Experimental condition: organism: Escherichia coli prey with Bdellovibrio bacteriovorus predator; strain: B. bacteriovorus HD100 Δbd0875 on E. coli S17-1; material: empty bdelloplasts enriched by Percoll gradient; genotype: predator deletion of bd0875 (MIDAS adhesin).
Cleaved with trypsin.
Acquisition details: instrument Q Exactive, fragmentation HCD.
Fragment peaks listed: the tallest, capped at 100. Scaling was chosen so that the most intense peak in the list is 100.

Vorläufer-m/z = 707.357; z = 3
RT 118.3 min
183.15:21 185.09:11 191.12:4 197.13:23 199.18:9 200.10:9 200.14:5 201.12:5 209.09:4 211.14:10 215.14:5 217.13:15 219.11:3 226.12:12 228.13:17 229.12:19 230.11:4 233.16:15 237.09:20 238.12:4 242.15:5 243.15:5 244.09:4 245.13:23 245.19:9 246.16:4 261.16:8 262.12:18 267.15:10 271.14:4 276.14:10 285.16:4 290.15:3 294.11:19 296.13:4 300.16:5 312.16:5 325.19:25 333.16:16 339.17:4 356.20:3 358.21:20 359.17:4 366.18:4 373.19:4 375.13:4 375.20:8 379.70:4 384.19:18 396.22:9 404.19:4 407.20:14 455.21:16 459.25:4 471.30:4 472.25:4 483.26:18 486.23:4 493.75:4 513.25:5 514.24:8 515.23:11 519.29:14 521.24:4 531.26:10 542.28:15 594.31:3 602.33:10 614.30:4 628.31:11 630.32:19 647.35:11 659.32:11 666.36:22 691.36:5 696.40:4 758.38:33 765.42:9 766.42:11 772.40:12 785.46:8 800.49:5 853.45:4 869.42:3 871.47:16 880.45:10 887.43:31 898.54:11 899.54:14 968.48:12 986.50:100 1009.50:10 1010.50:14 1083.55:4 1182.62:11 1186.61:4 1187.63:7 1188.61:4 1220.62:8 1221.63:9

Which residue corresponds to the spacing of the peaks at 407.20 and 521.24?
Delta = 114.04; match: asparagine (N) (residue mass 114.04).

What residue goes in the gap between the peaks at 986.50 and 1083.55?
The distance between the peaks is 97.05, which fits the residue mass of proline (P), 97.05.

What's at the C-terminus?
Methionine, written M.

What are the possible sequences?
  VPGTQFQLDPVQAAFNIGAM(ox) (confidence 98%)

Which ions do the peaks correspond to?
986.50 [b9] | 758.38 [b7] | 325.19 [internal PVQ] | 197.13 [b2] | 237.09 [y2] | 630.32 [b6] | 294.11 [y3] | 384.19 [internal PGTQ] | 483.26 [b5] | 333.16 [internal AFN] | 871.47 [b8] | 407.20 [y4] | 968.48 [b9-H2O] | 1182.62 [b11] | 531.26 [internal PGTQF] | 602.33 [a6] | 396.22 [internal PVQA] | 375.20 [internal FNI] | 242.15 [internal IGA] | 312.16 [internal DPV] | 521.24 [y5] | 853.45 [b8-H2O] | 271.14 [internal QAA] | 285.16 [internal NIG] | 230.11 [y3-CH4SO] | 1083.55 [b10] | 404.19 [internal QFQ] | 356.20 [internal NIGA]

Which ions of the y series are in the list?
y2, y3, y4 and y5.

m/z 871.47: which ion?
m/z 871.47 is assigned as b8, that is, the first 8 residues (VPGTQFQL), charge 1+.